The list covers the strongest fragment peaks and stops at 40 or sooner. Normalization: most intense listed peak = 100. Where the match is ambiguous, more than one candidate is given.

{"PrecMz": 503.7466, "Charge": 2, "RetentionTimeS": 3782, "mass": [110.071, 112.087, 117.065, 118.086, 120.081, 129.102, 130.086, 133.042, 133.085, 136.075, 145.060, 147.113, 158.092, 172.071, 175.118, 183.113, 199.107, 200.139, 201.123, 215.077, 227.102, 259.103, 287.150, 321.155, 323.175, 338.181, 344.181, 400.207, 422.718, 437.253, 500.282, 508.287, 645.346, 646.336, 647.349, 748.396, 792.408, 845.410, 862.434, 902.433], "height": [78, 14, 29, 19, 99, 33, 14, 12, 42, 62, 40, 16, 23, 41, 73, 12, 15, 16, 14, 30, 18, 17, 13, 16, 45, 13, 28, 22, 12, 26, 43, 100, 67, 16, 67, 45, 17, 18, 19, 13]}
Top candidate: (carb)-GNFHAVYR, 0.85
Mods: carbamylation on the N-terminus | Elemental formula: C45H63N15O12 | Monoisotopic mass: 1005.4781 Da | Error: +0.6 ppm | Share of listed intensity explained: 51% | Bonds covered: 6 of 7 | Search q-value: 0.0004 | Source protein: Protein S100-A8 (S100A8, P05109) | Position in protein: 24-31 | Observed mass: 1005.479 Da | Stretches of unproven order: G1-N2
Fragment matches: 110.071: H immonium | 112.087: R-NH3 immonium | 120.081: F immonium | 136.075: Y immonium | 158.092: y1-NH3 | 175.118: y1 | 215.077: b2 | 321.155: y2-NH3 | 323.175: y5++ | 338.181: y2 | 437.253: y3 | 508.287: y4 | 645.346: y5 | 792.408: y6

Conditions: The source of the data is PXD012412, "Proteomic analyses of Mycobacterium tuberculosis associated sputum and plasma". Species listed for the study: Mycobacterium tuberculosis and Homo sapiens. Conditions of this sample: extract: FASP tryptic digest. Digestion of the proteins employed trypsin. The instrument in this experiment was Q Exactive; ions were fragmented by HCD.